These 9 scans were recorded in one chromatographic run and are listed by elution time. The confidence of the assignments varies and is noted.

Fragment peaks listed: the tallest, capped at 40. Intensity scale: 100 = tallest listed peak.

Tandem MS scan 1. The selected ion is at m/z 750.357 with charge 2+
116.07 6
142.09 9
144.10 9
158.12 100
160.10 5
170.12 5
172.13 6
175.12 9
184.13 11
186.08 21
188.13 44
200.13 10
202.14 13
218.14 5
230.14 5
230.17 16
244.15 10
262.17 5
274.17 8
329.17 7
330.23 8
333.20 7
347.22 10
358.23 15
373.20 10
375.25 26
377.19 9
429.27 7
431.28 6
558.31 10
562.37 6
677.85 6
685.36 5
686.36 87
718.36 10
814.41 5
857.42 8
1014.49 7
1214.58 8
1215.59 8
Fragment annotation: 230.17 [tag ion] | 358.23 [b1] | 558.31 [b3] | 718.36 [parent-CH4SO++] | 175.12 [y1] | 330.23 [a1] | 857.42 [b6-CH4SO] | 429.27 [b2]
Sequences that fit:
1. (+229.16)-QAEESM(+15.99)VASM(+15.99)R | probable
Monoisotopic mass: 1498.6959 Da
Species: Mus musculus
Residues the ladder does not order: E4-M10

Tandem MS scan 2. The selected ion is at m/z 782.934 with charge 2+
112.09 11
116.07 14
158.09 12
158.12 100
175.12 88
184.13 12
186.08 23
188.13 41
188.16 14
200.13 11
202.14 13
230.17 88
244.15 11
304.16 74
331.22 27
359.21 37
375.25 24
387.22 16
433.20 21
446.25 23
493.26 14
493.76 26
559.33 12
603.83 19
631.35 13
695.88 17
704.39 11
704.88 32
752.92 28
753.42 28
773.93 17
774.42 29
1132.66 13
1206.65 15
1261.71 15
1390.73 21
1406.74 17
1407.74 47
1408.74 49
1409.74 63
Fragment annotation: 230.17 [tag ion] | 175.12 [y1] | 304.16 [y2] | 359.21 [b1] | 774.42 [parent-NH3++] | 331.22 [a1] | 446.25 [b2] | 433.20 [y3] | 603.83 [y8++] | 773.93 [parent-H2O++] | 695.88 [b8++] | 1261.71 [b7] | 1206.65 [y8] | 631.35 [b7++] | 1132.66 [b6] | 158.09 [y1-NH3] | 559.33 [b3] | 112.09 [immonium R-NH3]
Sequences that fit:
1. (+229.16)-ESLSK(+229.16)EEER | secure
Monoisotopic mass: 1563.8510 Da
Species: Mus musculus
Residues the ladder does not order: S4-E6

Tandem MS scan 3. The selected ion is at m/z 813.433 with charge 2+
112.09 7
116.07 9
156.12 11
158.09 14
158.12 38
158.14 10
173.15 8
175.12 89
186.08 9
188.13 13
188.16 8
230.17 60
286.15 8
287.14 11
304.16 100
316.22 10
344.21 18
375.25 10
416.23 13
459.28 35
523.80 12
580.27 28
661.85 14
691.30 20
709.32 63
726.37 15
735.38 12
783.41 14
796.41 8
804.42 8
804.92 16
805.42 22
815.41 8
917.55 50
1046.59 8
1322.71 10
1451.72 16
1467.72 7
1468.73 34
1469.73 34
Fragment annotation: 304.16 [y2] | 175.12 [y1] | 709.32 [y5] | 230.17 [tag ion] | 917.55 [b4] | 459.28 [b4++] | 580.27 [y4] | 805.42 [parent-NH3++ isotope] | 691.30 [y5-H2O] | 344.21 [b1] | 804.92 [parent-NH3++] | 726.37 [b8++] | 661.85 [b7++] | 158.09 [y1-NH3] | 523.80 [b5++] | 287.14 [y2-NH3] | 1322.71 [b7] | 316.22 [a1] | 286.15 [y2-H2O] | 804.42 [parent-H2O++] | 1046.59 [b5] | 112.09 [immonium R-NH3]
Sequences that fit:
1. (+229.16)-NTK(+229.16)DEFEER | secure
Monoisotopic mass: 1624.8462 Da
Species: Mus musculus
Residues the ladder does not order: T2-D4, F6-E7

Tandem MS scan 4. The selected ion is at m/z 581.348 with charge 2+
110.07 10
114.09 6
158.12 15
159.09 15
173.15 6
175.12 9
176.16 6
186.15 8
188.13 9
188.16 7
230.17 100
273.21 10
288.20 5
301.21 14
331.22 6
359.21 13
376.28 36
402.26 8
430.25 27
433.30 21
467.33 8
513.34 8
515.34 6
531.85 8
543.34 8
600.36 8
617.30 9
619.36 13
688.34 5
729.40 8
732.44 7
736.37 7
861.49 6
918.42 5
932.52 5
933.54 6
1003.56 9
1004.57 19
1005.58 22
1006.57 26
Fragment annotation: 230.17 [tag ion] | 376.28 [y1] | 430.25 [b2] | 433.30 [y2] | 619.36 [y4] | 359.21 [b1] | 402.26 [a2] | 729.40 [b5] | 600.36 [b4] | 543.34 [b3] | 732.44 [y5] | 331.22 [a1] | 515.34 [a3]
Sequences that fit:
1. (+229.16)-EAIGEGK(+229.16) | secure
Monoisotopic mass: 1160.6807 Da
Residues the ladder does not order: none

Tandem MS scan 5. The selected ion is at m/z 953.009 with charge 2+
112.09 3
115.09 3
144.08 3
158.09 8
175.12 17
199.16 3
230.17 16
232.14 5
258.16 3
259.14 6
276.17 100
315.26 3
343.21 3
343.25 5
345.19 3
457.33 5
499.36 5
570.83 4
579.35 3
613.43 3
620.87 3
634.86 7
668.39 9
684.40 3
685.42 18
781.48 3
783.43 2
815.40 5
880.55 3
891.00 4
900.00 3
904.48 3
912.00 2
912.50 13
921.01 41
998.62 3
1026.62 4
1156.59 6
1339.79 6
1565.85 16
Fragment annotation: 276.17 [y2] | 921.01 [parent-CH4SO++] | 685.42 [b4] | 175.12 [y1] | 1565.85 [b12-CH4SO] | 230.17 [tag ion] | 668.39 [b4-NH3] | 158.09 [y1-NH3] | 634.86 [b9++] | 259.14 [y2-NH3] | 1156.59 [y10-CH4SO] | 815.40 [y7-CH4SO] | 499.36 [b2] | 343.25 [b1] | 1026.62 [b7] | 570.83 [b8++] | 315.26 [a1] | 258.16 [y2-H2O] | 112.09 [immonium R-NH3] | 781.48 [b5-NH3] | 880.55 [b6-NH3] | 684.40 [b10++] | 998.62 [a7]
Sequences that fit:
1. (+229.16)-IRADIVENQVM(+15.99)DTR | secure
Monoisotopic mass: 1903.9989 Da
Species: Mus musculus
Residues the ladder does not order: A3-D4, I5-E7, M11-D12

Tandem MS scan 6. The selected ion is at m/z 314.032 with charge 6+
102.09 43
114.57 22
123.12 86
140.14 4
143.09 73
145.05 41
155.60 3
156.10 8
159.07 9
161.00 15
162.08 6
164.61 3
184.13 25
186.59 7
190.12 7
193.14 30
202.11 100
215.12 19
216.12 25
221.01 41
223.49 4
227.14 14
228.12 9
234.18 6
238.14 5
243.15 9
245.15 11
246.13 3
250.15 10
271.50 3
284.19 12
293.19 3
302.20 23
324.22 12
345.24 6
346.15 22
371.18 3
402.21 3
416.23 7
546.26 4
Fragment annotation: no ion series assigned
Sequences that fit: no confident match

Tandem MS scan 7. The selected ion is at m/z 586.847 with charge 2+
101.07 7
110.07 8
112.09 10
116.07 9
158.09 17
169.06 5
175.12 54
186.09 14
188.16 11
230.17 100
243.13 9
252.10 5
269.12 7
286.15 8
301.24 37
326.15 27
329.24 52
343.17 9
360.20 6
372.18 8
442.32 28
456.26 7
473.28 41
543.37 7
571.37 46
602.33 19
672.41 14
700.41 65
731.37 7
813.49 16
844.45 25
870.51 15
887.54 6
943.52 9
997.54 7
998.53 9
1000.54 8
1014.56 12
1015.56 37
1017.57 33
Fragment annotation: 230.17 [tag ion] | 700.41 [b4] | 175.12 [y1] | 329.24 [b1] | 571.37 [b3] | 473.28 [y4] | 301.24 [a1] | 442.32 [b2] | 844.45 [y7] | 602.33 [y5] | 158.09 [y1-NH3] | 813.49 [b5] | 870.51 [b6] | 186.09 [int. GQ] | 672.41 [a4] | 112.09 [immonium R-NH3] | 243.13 [int. LE] | 343.17 [y3-NH3] | 286.15 [y2-NH3] | 372.18 [int. LEE] | 731.37 [y6] | 456.26 [y4-NH3] | 101.07 [immonium Q] | 543.37 [a3] | 360.20 [y3]
Sequences that fit:
1. (+229.16)-VLEELGQR | secure
Monoisotopic mass: 1171.6764 Da
Species: Mus musculus
Residues the ladder does not order: none

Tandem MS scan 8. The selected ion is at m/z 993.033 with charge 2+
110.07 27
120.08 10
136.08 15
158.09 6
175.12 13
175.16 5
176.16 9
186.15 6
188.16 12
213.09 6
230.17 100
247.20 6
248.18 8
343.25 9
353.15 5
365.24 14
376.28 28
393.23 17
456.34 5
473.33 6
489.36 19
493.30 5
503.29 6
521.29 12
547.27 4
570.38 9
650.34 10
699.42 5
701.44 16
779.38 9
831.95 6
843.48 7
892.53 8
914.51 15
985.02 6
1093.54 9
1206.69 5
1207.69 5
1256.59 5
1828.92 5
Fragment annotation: 230.17 [tag ion] | 393.23 [b1] | 136.08 [immonium Y] | 365.24 [y7++] | 175.12 [y1] | 521.29 [b2] | 650.34 [b3] | 779.38 [b4] | 1093.54 [b7] | 892.53 [y8] | 503.29 [y5] | 158.09 [y1-NH3] | 1256.59 [b8] | 1207.69 [y11 isotope] | 493.30 [a2] | 1206.69 [y11]
Sequences that fit:
1. (+229.16)-YQEESQVYLLGTGLR | secure
Monoisotopic mass: 1984.0468 Da
Residues the ladder does not order: S5-V7, G11-L14
Probable second peptide in the scan: (+229.16)-LLQDSGAPDGTLNIIHGQHDAVNFIC(+57.02)DHPDIK(+229.16)/4 at m/z 993.02, with 376.28 [y1] | 456.34 [b2] | 489.36 [y2] | 699.42 [b4] | 701.44 [y4] | 843.48 [b6] | 914.51 [b7]

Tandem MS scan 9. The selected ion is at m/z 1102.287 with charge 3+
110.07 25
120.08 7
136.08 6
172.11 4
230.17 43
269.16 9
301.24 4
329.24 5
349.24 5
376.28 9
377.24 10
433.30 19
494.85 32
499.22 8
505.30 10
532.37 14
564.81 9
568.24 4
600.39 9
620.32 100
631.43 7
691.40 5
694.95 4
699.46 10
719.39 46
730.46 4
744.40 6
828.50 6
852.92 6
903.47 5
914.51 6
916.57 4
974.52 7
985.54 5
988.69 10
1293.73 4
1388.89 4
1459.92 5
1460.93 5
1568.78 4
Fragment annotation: 620.32 [b3] | 719.39 [b4] | 230.17 [tag ion] | 494.85 [y5++] | 433.30 [y2] | 532.37 [y3] | 505.30 [b2] | 988.69 [y5] | 377.24 [b1] | 376.28 [y1] | 600.39 [y7-NH3++] | 499.22 [int. PSAGGE] | 120.08 [immonium F] | 631.43 [y4] | 974.52 [b7] | 349.24 [a1] | 1460.93 [y10 isotope] | 691.40 [a4] | 903.47 [b6] | 1459.92 [y10] | 1388.89 [y9] | 1293.73 [y24++] | 730.46 [y10++] | 694.95 [y9++]
Sequences that fit:
1. (+229.16)-FQDVPSAGGESVAGGGTVATALDK(+229.16)VVGK(+229.16) | probable
Monoisotopic mass: 3303.8283 Da
Species: Mus musculus
Residues the ladder does not order: P5-S6, G8-V18, T20-D23

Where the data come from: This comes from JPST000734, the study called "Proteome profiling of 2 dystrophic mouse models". The sample under study is from Mus musculus. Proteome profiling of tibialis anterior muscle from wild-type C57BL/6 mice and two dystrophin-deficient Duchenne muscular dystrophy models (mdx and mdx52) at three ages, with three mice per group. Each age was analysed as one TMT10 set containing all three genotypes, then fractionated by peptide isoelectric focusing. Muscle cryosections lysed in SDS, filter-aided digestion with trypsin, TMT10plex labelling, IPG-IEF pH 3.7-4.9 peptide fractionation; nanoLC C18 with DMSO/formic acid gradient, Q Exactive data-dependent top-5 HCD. Enzymatic digestion was performed using trypsin. The peptide ions were fragmented by HCD; the mass spectrometer was Q Exactive.